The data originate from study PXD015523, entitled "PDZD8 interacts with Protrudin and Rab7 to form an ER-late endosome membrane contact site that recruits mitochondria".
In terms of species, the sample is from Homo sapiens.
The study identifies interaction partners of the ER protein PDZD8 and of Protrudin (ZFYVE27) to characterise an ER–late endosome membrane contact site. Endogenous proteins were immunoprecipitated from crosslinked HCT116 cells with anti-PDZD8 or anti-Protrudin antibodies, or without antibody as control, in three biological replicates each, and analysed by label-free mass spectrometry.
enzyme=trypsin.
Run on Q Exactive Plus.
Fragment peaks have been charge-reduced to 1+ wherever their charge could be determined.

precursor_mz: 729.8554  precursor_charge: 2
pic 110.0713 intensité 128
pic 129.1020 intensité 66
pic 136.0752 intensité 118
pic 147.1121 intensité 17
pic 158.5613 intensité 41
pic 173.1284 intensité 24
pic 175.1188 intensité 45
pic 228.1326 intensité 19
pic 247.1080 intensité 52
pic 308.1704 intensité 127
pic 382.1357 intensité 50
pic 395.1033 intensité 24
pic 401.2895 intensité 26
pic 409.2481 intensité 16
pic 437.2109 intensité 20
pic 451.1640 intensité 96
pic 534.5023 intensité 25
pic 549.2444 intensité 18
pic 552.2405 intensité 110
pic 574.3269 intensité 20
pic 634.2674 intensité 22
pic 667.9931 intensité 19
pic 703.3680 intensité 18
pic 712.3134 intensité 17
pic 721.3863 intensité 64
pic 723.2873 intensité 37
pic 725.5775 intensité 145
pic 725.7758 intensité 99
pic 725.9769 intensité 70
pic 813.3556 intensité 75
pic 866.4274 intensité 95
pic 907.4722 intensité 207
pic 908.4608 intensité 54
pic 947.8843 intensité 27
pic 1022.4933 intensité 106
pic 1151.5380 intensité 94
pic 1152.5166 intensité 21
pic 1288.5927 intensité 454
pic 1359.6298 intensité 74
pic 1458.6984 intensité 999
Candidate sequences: {"VAHEDPMYDIIR": "very strong"}
PTMs: none | Bond coverage: 7 of 11 | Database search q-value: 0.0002 | Protein's organism: Homo sapiens | Neutral mass: 1457.696 Da | Order not fixed by the main ion series: P6-D9
Fragment assignments:
parent	1458.6984
y10	1288.5927
y7	907.4722
imm. H	110.0713
b3	308.1704
imm. Y	136.0752
b5	552.2405
y8	1022.4933
y9	1151.5380
y11	1359.6298
internal HED	382.1357
y1	175.1188
y3	401.2895
b4	437.2109